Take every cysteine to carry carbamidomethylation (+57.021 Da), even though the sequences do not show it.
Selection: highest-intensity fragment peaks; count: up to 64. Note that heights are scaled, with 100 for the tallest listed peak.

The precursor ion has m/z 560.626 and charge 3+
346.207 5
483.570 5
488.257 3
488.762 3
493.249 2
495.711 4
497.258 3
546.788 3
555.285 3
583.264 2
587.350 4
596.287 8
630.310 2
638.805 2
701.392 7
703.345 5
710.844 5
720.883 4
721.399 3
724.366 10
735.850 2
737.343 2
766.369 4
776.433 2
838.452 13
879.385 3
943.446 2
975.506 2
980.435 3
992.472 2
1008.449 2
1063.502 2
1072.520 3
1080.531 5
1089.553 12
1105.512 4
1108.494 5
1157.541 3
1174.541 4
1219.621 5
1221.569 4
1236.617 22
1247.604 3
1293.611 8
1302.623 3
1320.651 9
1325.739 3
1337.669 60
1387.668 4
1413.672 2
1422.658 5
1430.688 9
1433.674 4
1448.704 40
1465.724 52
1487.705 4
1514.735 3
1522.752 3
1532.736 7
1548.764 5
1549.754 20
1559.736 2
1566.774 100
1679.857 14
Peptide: ITQTFNHHNQLAQK [99%]
Mods: none
Chemical formula: C73H114N24O22
Calculated mass: 1678.8540 Da
Intensity explained: 72%
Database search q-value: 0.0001
Taxon: Mus musculus
Neutral mass: 1678.856 Da
Order not shown by the fragments: Q13-K14
Peak identities:
* 346.207 = y3
* 587.350 = y5
* 701.392 = y6
* 838.452 = y7
* 975.506 = y8
* 488.257 = y8(2+)
* 1089.553 = y9
* 1236.617 = y10
* 1337.669 = y11
* 1465.724 = y12
* 1566.774 = y13
* 1221.569 = b10
* 703.345 = b12(2+)
* 1072.520 = y9-NH3
* 1320.651 = y11-NH3
* 1448.704 = y12-NH3
* 724.366 = y12-H2O(2+)
* 1548.764 = y13-H2O
* 1549.754 = y13-NH3
* 1387.668 = b12-H2O
* 1679.857 = p
* 493.249 = int(HNQL)
* 488.762 = y8(2+) iso1

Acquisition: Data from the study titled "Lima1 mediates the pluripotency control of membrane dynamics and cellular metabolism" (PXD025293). The sample analysed here came from Mus musculus. Experimental condition: treatment: proximity-dependent biotinylation of Lima1 interactors; extract: anti-biotin antibody enrichment of biotinylated peptides. The proteins were cleaved with trypsin. The experiment used timsTOF Pro as its mass spectrometer. Processing: isotope clusters collapsed and converted to charge 1; other peaks left as measured.